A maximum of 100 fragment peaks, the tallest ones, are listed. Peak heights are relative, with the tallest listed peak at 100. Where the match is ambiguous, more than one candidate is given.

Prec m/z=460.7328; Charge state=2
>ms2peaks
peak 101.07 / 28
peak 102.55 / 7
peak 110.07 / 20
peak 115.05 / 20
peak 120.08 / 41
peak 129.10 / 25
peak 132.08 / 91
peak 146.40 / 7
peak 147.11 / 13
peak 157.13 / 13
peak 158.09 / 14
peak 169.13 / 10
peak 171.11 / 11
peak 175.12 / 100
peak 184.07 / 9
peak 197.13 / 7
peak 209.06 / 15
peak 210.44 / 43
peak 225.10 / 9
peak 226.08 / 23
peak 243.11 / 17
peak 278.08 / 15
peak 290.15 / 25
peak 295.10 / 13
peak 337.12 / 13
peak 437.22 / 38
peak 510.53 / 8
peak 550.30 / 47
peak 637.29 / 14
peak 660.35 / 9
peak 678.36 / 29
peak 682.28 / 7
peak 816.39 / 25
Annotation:
y1: 175.12
y2: 290.15
y3: 437.22
y4: 550.30
y5: 678.36
b2: 243.11
y1-NH3: 158.09
y5-H2O: 660.35
b2-H2O: 225.10
b2-NH3: 226.08
imm Q: 101.07
imm F: 120.08
Match: NQQLFDR
Posterior probability: 0.99
Mods: none
Calculated mass: 919.4512 Da
Share of listed intensity explained: 50%
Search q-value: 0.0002
Taxon: Cupriavidus necator
Observed mass: 919.451 Da

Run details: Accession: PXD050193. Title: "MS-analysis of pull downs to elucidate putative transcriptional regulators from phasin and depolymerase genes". The analysed material came from Cupriavidus necator H16. Conditions of this sample: strain: Re2058/pCB113 (derived from H16); material: promoter pull-down eluate from crude protein extract; medium: mineral salts medium with canola oil and urea; treatment: promoter DNA pull-down. The peptides result from digestion with trypsin. MS/MS acquired on Q Exactive HF. Processing: isotope clusters collapsed and converted to charge 1; other peaks left as measured.